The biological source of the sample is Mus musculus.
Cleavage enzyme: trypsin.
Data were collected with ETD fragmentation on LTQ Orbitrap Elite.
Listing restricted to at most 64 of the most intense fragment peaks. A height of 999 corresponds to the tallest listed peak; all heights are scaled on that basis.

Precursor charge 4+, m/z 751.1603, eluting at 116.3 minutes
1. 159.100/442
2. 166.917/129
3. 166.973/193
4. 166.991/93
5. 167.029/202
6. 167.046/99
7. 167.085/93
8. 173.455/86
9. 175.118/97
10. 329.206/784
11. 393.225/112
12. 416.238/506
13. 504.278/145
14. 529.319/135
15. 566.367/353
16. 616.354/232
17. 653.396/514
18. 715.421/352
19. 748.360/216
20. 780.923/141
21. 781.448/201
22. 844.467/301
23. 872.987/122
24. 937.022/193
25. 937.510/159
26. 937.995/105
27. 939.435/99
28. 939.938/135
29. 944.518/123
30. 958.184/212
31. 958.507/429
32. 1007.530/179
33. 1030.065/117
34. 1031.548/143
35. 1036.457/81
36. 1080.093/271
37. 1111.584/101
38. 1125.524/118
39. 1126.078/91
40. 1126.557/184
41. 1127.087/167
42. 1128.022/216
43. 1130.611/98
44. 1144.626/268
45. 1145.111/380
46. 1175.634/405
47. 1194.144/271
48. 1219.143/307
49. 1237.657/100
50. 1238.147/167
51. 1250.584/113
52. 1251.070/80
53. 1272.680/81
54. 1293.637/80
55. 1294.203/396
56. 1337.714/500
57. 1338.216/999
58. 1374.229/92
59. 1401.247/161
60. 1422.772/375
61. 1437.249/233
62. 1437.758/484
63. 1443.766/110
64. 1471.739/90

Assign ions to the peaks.
159.100: z1, 175.118: y1, 329.206: z3, 416.238: z4, 529.319: z5, 566.367: c5, 616.354: z6, 653.396: c6, 715.421: z7, 780.923: z14++, 781.448: c7, 844.467: z8, 872.987: z16++, 937.022: z17++, 944.518: c8, 958.184: z26+++, 1007.530: z9, 1030.065: z19++, 1031.548: c9, 1080.093: c19++, 1111.584: z20++, 1130.611: c10, 1144.626: c20++, 1175.634: z21++, 1194.144: c21++, 1219.143: z22++, 1237.657: c22++, 1294.203: c23++, 1337.714: c24++, 1338.216: c24++ isotope, 1422.772: c26++

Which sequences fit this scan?
LQPPLSQYSVQALRPGSRYEVSISAVR [firm, 99%]

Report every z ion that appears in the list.
z1, z3, z4, z5, z6, z7, z8, z9, z14, z16, z17, z19, z20, z21, z22 and z26.

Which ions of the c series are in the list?
c5, c6, c7, c8, c9, c10, c19, c20, c21, c22, c23, c24 and c26.